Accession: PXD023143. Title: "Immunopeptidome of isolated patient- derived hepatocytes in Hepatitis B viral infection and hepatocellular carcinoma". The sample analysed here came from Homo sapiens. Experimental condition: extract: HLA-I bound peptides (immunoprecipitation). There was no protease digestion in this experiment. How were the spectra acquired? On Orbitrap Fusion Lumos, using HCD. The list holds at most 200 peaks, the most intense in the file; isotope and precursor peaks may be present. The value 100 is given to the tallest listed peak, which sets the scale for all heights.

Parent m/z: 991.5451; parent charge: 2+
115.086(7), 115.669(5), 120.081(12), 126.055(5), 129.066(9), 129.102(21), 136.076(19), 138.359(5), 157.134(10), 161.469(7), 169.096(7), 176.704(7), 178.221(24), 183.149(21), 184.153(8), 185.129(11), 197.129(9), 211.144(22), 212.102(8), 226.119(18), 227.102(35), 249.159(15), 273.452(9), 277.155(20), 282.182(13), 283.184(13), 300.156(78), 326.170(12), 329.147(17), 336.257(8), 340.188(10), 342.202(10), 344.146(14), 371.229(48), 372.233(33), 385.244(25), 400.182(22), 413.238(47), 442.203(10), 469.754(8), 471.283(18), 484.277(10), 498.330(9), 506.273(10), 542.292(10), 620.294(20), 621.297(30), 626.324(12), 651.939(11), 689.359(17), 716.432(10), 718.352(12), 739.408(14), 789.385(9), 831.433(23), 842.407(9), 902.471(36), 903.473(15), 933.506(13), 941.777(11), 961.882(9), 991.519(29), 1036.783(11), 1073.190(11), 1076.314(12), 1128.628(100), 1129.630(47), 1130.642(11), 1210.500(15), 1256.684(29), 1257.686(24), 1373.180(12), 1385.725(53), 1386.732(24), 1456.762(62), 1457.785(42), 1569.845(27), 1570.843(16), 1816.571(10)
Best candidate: AIDLIAEQPVSEVETRVI - highly likely, 90%
PTMs: none; Formula: C87H148N22O30; Monoisotopic mass: 1981.0732 Da; Error: +1.2 ppm; Explained intensity: 40%; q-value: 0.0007; Source protein: NADH dehydrogenase [ubiquinone] iron-sulfur protein 6, mitochondrial (NDUFS6, O75380); Protein's organism: Homo sapiens; Precursor neutral mass: 1981.076 Da
Ions assigned:
a2: 157.134
b2: 185.129
b3: 300.156
internal-AEQ: 329.147
internal-IDL: 342.202
a4: 385.244
b4: 413.238
y6: 716.432
b9-18: 933.506
y10: 1128.628
y10 iso1: 1129.630
y10 iso2: 1130.642
y11: 1256.684
y11 iso1: 1257.686
y12: 1385.725
y12 iso1: 1386.732
y13: 1456.762
y14: 1569.845
y14 iso1: 1570.843